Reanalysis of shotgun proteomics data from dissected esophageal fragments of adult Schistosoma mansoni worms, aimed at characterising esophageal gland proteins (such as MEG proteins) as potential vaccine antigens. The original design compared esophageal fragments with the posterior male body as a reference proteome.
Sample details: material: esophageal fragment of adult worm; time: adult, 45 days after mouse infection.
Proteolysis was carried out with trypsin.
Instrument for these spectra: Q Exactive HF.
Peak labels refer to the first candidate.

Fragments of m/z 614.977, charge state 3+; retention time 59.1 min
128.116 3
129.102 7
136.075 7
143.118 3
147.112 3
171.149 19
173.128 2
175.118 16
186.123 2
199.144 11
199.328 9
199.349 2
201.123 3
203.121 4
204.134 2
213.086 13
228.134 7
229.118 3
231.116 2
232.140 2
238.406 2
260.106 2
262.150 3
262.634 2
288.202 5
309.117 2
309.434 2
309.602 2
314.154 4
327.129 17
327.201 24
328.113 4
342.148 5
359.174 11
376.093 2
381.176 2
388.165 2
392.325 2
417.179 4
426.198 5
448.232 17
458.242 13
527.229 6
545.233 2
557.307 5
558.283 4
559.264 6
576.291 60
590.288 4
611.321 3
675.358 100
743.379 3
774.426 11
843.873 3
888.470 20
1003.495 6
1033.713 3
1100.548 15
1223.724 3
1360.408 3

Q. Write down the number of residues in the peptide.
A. 16 residues in total.

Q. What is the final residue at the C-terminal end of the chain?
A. Arginine [R].

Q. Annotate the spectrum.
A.
y1 175.12
y2 288.20
y3 448.23
y4 576.29
y5 675.36
y6 774.43
y7 888.47
y8 1003.50
y9 1100.55
b2 199.14
b3 327.20
b4 458.24
b5 557.31
b7 743.38
y4-18 558.28
y4-17 559.26
b6-17 611.32
a2 171.15
int(MV-28) 203.12
int(DP) 213.09
int(VQ) 228.13
int(MV) 231.12
int(QM) 260.11
int(PDN) 327.13
int(DPD) 328.11
int(VQM) 359.17
int(VQC(cam)) 388.17
int(MVAD) 417.18
int(PDNV) 426.20

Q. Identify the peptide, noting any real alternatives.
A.
* VVQMVADPDNVVQC(cam)LR (prob. 99%)

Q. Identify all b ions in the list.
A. b2, b3, b4, b5 and b7.

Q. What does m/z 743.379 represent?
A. The ion observed at m/z 743.379 is b7. It represents the first 7 residues (VVQMVAD), charge 1+.